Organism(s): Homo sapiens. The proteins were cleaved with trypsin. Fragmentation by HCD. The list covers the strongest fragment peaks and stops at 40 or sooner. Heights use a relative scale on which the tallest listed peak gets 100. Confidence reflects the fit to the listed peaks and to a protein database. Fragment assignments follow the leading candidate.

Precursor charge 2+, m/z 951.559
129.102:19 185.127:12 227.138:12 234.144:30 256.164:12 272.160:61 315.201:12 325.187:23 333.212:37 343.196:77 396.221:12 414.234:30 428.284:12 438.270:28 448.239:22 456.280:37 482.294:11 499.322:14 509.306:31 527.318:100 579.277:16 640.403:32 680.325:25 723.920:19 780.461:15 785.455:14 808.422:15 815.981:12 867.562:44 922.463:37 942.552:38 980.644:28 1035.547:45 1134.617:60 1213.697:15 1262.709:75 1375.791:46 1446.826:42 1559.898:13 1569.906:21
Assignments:
129.102	y1-H2O
185.127	internal AL
234.144	y2
256.164	internal ALA
272.160	b3
315.201	y3-H2O
325.187	b4-H2O
333.212	y3
343.196	b4
428.284	a5
438.270	b5-H2O
448.239	y4
456.280	b5
499.322	a6
509.306	b6-H2O
527.318	b6
579.277	y5
640.403	b7
680.325	y6
723.920	y13(2+)
780.461	y14(2+)
785.455	b15(2+)
808.422	y7
815.981	y15(2+)
867.562	b9
922.463	y8
942.552	p-H2O(2+)
980.644	b10
1035.547	y9
1134.617	y10
1262.709	y11
1375.791	y12
1446.826	y13
1559.898	y14
1569.906	b15
Peptide matches:
  SALALAIKVLNKTMDVSK, near certain
PTMs: none
Share of listed intensity explained: 93%
Bonds covered: 14 of 17
Protein: Proteasome subunit alpha type-4 (PSMA4, P25789)
Protein's organism: Homo sapiens
Precursor neutral mass: 1901.103 Da